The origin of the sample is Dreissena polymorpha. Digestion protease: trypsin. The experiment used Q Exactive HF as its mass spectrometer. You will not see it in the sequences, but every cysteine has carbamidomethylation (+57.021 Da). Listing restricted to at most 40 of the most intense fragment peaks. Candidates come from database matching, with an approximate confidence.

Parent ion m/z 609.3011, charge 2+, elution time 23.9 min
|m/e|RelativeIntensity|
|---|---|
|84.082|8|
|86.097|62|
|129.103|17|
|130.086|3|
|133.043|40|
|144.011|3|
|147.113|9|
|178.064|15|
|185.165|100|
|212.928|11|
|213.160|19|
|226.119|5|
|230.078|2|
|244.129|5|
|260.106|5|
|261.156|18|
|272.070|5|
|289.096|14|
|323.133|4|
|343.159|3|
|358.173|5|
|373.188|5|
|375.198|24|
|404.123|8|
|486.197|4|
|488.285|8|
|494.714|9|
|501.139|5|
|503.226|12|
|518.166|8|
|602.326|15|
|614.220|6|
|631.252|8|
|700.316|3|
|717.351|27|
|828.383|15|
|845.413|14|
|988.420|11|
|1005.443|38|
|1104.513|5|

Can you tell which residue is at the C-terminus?
Lysine, written K.

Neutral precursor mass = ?
Multiplying (m/z − 1.00728) by 2 gives a neutral mass of 1216.588 Da.

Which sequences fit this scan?
LVCQDNLNNK
P(correct): 0.99
Other contenders: none close

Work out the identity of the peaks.
84.08 = imm K-NH3 | 86.10 = imm L/I | 129.10 = y1-H2O | 130.09 = y1-NH3 | 133.04 = imm C(cam) | 147.11 = y1 | 185.17 = a2 | 213.16 = b2 | 230.08 = int. DN | 244.13 = y2-NH3 | 260.11 = int. VC | 261.16 = y2 | 289.10 = int. CQ | 343.16 = int. DNL | 358.17 = y3-NH3 | 373.19 = b3 | 375.20 = y3 | 404.12 = int. CQD | 488.29 = y4 | 494.71 = y8-NH3^2+ | 503.23 = y8^2+ | 518.17 = int. CQDN | 602.33 = y5 | 717.35 = y6 | 828.38 = y7-NH3 | 845.41 = y7 | 988.42 = y8-NH3 | 1005.44 = y8 | 1104.51 = y9

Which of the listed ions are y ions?
y1, y2, y3, y4, y5, y6, y7, y8 and y9.

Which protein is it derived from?
NTR domain-containing protein (DPMN_172131, A0A9D4E2J1), residues 109 to 118.

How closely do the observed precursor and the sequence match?
Calc. m/z 609.3008, error +0.5 ppm.

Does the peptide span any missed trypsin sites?
The peptide contains none.